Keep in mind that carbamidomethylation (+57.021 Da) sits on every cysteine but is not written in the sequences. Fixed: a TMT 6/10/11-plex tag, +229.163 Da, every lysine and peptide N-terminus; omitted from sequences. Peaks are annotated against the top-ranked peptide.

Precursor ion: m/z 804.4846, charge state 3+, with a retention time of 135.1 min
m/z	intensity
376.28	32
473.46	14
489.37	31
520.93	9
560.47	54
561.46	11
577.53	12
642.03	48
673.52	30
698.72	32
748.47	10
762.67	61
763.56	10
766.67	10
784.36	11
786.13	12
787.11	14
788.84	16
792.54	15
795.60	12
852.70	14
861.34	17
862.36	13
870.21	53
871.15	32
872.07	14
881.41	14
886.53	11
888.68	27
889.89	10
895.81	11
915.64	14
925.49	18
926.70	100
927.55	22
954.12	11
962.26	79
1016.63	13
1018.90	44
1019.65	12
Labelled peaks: y1 +K (376.28), y2 +L (489.37), y3 +A (560.47), y4 +L (673.52), y6 +SQ (888.68), y7 +Q (1016.63), b7++ (520.93), b8++ +I (577.53), b9++ +E (642.03), b10++ +L (698.72), b11++ +Q (762.67), b13++ +SQ (870.21), b14++ +L (926.70), b15++ +A (962.26), b16++ +L (1018.90), y3 isotope (561.46)
Match: RNVQALEIELQSQLALK [very strong, 99%]
Share of listed intensity explained: 66%
Backbone bonds with an ion: 9 of 16
Protein: Keratin, type I cytoskeletal 10 (KRT10, P13645)
Location: 370-386
Residues whose order the peaks leave open: R1-E7, S12-Q13

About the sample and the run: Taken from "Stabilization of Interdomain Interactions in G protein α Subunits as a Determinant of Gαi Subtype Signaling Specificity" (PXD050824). Sampled organism(s): Homo sapiens. Proximity-labeling proteomics compared the interaction partners of the closely related G protein subunits Gαi1 and Gαi2 to explain why Gαi1 engages targets such as PDZ-RhoGEF more strongly. Labeled proteins were digested on bead, multiplexed with TMT 11-plex and fractionated, so each run mixes all conditions. The proteins were cleaved with trypsin. MS instrument: Orbitrap Fusion | fragmentation: CID. Low-resolution MS/MS; allow 0.5 m/z on fragment masses.